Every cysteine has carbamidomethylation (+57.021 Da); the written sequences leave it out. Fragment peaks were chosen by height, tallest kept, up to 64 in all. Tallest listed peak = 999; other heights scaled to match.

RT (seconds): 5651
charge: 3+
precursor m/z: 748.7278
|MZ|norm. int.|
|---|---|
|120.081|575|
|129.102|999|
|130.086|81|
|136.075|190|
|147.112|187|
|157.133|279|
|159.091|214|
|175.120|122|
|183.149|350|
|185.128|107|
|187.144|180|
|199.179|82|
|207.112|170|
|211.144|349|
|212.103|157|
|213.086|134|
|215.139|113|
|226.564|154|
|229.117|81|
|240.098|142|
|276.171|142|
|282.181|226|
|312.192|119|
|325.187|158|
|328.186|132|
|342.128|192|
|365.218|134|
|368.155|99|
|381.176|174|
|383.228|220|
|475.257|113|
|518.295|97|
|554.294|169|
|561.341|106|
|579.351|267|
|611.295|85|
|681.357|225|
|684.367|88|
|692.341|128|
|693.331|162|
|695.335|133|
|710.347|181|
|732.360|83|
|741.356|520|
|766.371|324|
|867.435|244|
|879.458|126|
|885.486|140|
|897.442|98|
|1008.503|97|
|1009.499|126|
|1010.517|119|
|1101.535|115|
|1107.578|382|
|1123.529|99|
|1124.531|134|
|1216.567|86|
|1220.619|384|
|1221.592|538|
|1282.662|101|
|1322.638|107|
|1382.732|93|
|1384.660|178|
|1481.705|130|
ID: AIPLATPVPPAN(deam)SFWYNSAVK
Confidence: 98%
Lower-ranked matches: none found
Modifications: deamidation on N12
From protein: ABC-type dipeptide transport system, periplasmic component (Ferpe_1462, H9UDD8)
Residues: 360-380
Protein's organism: Fervidobacterium pennivorans
Observed mass: 2243.162 Da
Annotation:
imm F 120.08
y1-H2O 129.10
y1-NH3 130.09
imm Y 136.08
y1 147.11
a2 157.13
imm W 159.09
b2 185.13
b3 282.18
internal VPPA 365.22
internal PPAN(deam) 381.18
internal PLAT 383.23
y5 518.30
internal PLATPV 579.35
y6 681.36
y13²⁺ 741.36
y7 867.44
y9 1101.54
y10 1216.57
y12 1384.66
y13 1481.71

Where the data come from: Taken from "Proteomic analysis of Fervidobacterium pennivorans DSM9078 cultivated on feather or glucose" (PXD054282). Biological source: Fervidobacterium pennivorans DSM 9078. Recorded for this sample: strain: DSM 9078; genome: CP003260. Peptides were generated by digestion with trypsin. The instrument was Orbitrap Exploris 480.